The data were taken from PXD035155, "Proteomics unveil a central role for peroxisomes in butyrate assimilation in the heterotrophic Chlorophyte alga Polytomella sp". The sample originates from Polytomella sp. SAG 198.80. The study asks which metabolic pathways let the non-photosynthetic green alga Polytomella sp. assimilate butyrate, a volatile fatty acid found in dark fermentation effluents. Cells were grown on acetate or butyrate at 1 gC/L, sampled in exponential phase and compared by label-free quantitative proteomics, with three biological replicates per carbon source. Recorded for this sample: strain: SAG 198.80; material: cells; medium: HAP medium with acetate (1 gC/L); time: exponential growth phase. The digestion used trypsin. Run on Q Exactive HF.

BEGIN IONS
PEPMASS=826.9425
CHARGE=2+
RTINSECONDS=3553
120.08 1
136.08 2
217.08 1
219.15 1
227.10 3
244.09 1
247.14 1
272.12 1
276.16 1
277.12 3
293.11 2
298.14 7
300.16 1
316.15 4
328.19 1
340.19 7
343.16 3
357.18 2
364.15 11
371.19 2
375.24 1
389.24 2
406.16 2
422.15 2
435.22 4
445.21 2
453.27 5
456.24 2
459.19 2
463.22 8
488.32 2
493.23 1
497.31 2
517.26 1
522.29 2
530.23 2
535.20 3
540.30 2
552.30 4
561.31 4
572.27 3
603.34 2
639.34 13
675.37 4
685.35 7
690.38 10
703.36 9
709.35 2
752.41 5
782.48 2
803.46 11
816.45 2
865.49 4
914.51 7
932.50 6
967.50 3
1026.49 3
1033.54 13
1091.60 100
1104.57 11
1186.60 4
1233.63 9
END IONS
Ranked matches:
1. VSEFVPEIISYIEK (prob. 0.99)
Mods: none; Monoisotopic mass: 1651.8709 Da; Explained intensity: 56%; Protein: tRNA synthetases class I catalytic domain-containing protein (PPAR00522_LOCUS7751, A0A7S0UX92); Precursor neutral mass: 1651.870 Da; Stretches of unproven order: V1-E3, P6-E7, E13-K14
Peaks accounted for:
y9: 1091.60
y5: 639.34
int(SEF): 364.15
b4: 463.22
int(PEI): 340.19
b3-H2O: 298.14
int(PEII): 453.27
y6: 752.41
a4: 435.22
y7: 865.49
y4: 552.30
b3: 316.15
int(EF): 277.12
int(PE): 227.10
b4-H2O: 445.21
immonium Y: 136.08
y3: 389.24
int(FV): 247.14
int(SE): 217.08
int(FV-CO): 219.15
y2: 276.16
immonium F: 120.08